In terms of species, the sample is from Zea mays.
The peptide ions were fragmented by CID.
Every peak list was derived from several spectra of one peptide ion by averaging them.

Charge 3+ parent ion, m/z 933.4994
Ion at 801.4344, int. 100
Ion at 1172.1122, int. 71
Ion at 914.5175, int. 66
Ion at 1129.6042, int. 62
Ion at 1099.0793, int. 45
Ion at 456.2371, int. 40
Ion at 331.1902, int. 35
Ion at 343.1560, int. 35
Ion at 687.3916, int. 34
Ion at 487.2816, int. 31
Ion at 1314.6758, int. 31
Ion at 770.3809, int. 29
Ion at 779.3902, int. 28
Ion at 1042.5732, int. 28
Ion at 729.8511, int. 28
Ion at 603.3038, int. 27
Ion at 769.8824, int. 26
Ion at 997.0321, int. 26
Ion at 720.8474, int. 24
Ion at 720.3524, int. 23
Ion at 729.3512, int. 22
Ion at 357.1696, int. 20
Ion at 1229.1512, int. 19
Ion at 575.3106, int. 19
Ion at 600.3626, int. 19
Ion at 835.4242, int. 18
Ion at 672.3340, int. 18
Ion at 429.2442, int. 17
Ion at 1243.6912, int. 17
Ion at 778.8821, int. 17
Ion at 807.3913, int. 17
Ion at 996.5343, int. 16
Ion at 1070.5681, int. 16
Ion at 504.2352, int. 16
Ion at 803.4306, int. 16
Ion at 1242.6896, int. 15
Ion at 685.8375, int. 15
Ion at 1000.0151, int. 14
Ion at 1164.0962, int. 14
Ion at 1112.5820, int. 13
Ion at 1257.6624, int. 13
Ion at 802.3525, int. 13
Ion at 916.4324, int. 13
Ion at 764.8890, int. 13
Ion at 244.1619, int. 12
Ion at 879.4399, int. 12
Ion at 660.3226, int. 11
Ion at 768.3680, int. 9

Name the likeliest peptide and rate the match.
#1 AVDGIFGFGQHQLSVISQLNSLGVSPK	secure

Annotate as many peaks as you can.
244.1619 → y2
331.1902 → y3
487.2816 → y5
600.3626 → y6
687.3916 → y7
801.4344 → y8
914.5175 → y9
1042.5732 → y10
1129.6042 → y11
1242.6896 → y12
996.5343 → y19^2+
1172.1122 → y22^2+
1314.6758 → y25^2+
343.1560 → b4
456.2371 → b5
603.3038 → b6
660.3226 → b7
807.3913 → b8
685.8375 → b13^2+
729.3512 → b14^2+
778.8821 → b15^2+
835.4242 → b16^2+
1112.5820 → y11-NH3
720.3524 → b14-H2O^2+
720.8474 → b14-NH3^2+
769.8824 → b15-H2O^2+
770.3809 → b15-NH3^2+
575.3106 → a6
779.3902 → a8
729.8511 → b14^2+ isotope
997.0321 → y19^2+ isotope
1243.6912 → y12 isotope

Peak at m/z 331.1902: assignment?
That's y3 at m/z 331.1902, in other words the last 3 residues (SPK), charge 1+.

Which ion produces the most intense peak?
Peak at m/z 801.4344, assigned y8: the last 8 residues (NSLGVSPK), charge 1+.

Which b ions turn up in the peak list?
b4, b5, b6, b7, b8, b13, b14, b15 and b16.

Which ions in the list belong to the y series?
y2, y3, y5, y6, y7, y8, y9, y10, y11, y12, y19, y22 and y25.